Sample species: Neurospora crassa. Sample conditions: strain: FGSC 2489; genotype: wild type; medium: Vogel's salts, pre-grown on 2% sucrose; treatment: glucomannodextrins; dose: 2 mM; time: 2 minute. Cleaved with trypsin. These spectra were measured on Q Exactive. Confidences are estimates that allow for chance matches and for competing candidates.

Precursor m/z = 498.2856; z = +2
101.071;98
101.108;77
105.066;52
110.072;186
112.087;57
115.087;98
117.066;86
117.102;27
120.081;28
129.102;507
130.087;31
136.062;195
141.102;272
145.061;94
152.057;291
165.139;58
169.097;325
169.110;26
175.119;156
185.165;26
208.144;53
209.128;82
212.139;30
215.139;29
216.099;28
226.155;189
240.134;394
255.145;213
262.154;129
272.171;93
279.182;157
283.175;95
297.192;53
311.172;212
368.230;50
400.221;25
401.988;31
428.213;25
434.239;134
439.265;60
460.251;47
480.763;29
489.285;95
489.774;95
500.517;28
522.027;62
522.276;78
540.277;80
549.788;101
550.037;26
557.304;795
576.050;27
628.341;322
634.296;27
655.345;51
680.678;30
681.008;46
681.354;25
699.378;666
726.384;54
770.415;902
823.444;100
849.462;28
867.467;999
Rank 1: KPAAAPSTPR [0.99]
Modified residues: none; Theoretical neutral mass: 994.5560 Da; Share of listed intensity explained: 70%; Bond coverage: 8 of 9; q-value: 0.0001; Protein match: Small ribosomal subunit protein mS46 (rsm28, Q7SG49); Position in protein: 44-53; Organism: Neurospora crassa; Order not fixed by the main ion series: S7-T8
Annotated peaks:
101.071;98 <n/a>
101.108;77 <a1>
105.066;52 <n/a>
110.072;186 <n/a>
112.087;57 <imm R-NH3>
115.087;98 <n/a>
117.066;86 <n/a>
117.102;27 <n/a>
120.081;28 <n/a>
129.102;507 <n/a>
130.087;31 <n/a>
136.062;195 <n/a>
141.102;272 <PA-CO internal>
145.061;94 <n/a>
152.057;291 <n/a>
165.139;58 <n/a>
169.097;325 <PA internal>
169.110;26 <n/a>
175.119;156 <y1>
185.165;26 <n/a>
208.144;53 <b2-H2O>
209.128;82 <b2-NH3>
212.139;30 <n/a>
215.139;29 <n/a>
216.099;28 <n/a>
226.155;189 <b2>
240.134;394 <PAA internal>
255.145;213 <y2-NH3>
262.154;129 <n/a>
272.171;93 <y2>
279.182;157 <b3-H2O>
283.175;95 <n/a>
297.192;53 <b3>
311.172;212 <PAAA internal>
368.230;50 <b4>
400.221;25 <n/a>
401.988;31 <n/a>
428.213;25 <n/a>
434.239;134 <y9²⁺>
439.265;60 <b5>
460.251;47 <y4>
480.763;29 <n/a>
489.285;95 <p-H2O²⁺>
489.774;95 <p-NH3²⁺>
500.517;28 <n/a>
522.027;62 <n/a>
522.276;78 <n/a>
540.277;80 <y5-NH3>
549.788;101 <n/a>
550.037;26 <n/a>
557.304;795 <y5>
576.050;27 <n/a>
628.341;322 <y6>
634.296;27 <n/a>
655.345;51 <n/a>
680.678;30 <n/a>
681.008;46 <n/a>
681.354;25 <n/a>
699.378;666 <y7>
726.384;54 <n/a>
770.415;902 <y8>
823.444;100 <n/a>
849.462;28 <y9-H2O>
867.467;999 <y9>